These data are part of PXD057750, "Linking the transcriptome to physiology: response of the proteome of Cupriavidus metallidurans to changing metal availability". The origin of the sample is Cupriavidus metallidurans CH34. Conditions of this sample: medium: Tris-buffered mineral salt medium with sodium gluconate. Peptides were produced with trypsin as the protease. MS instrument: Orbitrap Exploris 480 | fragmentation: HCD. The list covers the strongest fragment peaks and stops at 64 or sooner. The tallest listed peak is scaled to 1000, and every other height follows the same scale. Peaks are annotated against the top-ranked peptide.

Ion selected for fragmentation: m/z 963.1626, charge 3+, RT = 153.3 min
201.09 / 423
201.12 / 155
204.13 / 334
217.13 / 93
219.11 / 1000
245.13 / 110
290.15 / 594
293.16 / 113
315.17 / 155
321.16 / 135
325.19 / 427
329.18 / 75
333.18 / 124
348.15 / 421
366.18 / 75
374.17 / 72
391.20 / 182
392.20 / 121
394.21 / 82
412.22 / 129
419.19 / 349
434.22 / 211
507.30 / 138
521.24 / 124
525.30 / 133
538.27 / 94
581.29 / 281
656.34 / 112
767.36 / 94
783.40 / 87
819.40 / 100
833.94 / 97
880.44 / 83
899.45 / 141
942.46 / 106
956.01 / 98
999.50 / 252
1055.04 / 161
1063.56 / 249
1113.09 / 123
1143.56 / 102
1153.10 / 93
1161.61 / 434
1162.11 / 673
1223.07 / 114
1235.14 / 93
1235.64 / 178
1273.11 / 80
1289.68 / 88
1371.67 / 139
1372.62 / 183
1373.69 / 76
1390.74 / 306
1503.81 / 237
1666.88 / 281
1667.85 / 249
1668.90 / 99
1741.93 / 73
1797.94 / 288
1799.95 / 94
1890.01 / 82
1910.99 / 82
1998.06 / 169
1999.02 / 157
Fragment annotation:
mz,ion
204.13,y(2)+ +GK
333.18,y(3)+ +E
434.22,y(4)+ +T
581.29,y(5)+ +F
1289.68,y(11)+
1390.74,y(12)+ +T
1503.81,y(13)+ +I
1666.88,y(14)+ +Y
833.94,y(14)++
1797.94,y(15)+ +M
899.45,y(15)++
1910.99,y(16)+ +L
956.01,y(16)++
1998.06,y(17)+ +S
999.50,y(17)++
1063.56,y(18)++ +Q
1113.09,y(19)++ +V
1161.61,y(20)++ +P
1235.14,y(21)++ +F
219.11,b(2)+ +AF
290.15,b(3)+ +A
419.19,b(4)+ +E
315.17,y(3)-H2O+
1373.69,y(12)-NH3+
1055.04,y(18)-NH3++
1153.10,y(20)-NH3++
391.20,a(4)+
201.09,internal AE
201.12,internal SL
217.13,internal FP-CO
245.13,internal FP
325.19,internal PVQ
329.18,internal QSL
348.15,internal FAE
374.17,internal EFP
412.22,internal PVQS
525.30,internal PVQSL
656.34,internal PVQSLM
1162.11,y(20)++ isotope
1235.64,y(21)++ isotope
Top candidate: AFAEFPVQSLMYITNRPELVFTEGK
Assignment confidence: very high, 99%
Molecular formula: C134H203N31O38S
Calculated monoisotopic mass: 2886.4626 Da
Error: +1.2 ppm
Intensity explained: 78%
Backbone bonds with an ion: 17 of 24
From protein: Acetylornithine aminotransferase (argD, Q1LJE1)
Protein positions: 2-26
Protein's organism: Cupriavidus metallidurans
Residues the ladder does not order: A1-F2, N15-V20, G24-K25